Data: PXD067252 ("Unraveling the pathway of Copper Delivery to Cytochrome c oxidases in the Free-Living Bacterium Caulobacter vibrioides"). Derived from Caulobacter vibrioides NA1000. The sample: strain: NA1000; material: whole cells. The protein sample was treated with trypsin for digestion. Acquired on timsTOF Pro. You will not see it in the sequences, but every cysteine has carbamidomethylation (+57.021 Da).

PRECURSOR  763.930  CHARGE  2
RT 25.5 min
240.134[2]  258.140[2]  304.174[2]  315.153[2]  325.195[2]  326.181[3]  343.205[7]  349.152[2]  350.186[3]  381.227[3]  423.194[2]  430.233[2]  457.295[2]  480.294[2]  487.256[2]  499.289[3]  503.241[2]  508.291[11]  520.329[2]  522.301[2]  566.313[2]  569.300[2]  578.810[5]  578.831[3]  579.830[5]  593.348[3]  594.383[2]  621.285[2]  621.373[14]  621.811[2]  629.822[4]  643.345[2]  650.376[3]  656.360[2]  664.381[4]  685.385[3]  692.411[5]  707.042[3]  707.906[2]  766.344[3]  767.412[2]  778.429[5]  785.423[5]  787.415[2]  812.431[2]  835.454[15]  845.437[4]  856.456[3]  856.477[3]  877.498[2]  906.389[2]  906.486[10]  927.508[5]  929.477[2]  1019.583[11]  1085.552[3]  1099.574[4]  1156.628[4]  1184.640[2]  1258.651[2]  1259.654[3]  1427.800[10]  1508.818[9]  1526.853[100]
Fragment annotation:
* 343.21 = y(3) +PAR
* 593.35 = y(5) +HL
* 650.38 = y(6) +G
* 778.43 = y(7) +Q
* 835.45 = y(8) +G
* 906.49 = y(9) +A
* 1019.58 = y(10) +I
* 1156.63 = y(11) +H
* 578.83 = y(11)++
* 1427.80 = y(14) +TGL
* 258.14 = b(3) +VTG
* 508.29 = b(5) +LH
* 621.37 = b(6) +I
* 692.41 = b(7) +A
* 877.50 = b(9) +GQ
* 1184.64 = b(12) +GHL
* 326.18 = y(3)-NH3
* 240.13 = b(3)-H2O
* 480.29 = a(5)
* 1526.85 = precursor
Best candidate: VTGLHIAGQGHLPAR, 99%
Mods: none; Explained intensity: 64%; Protein's organism: Caulobacter vibrioides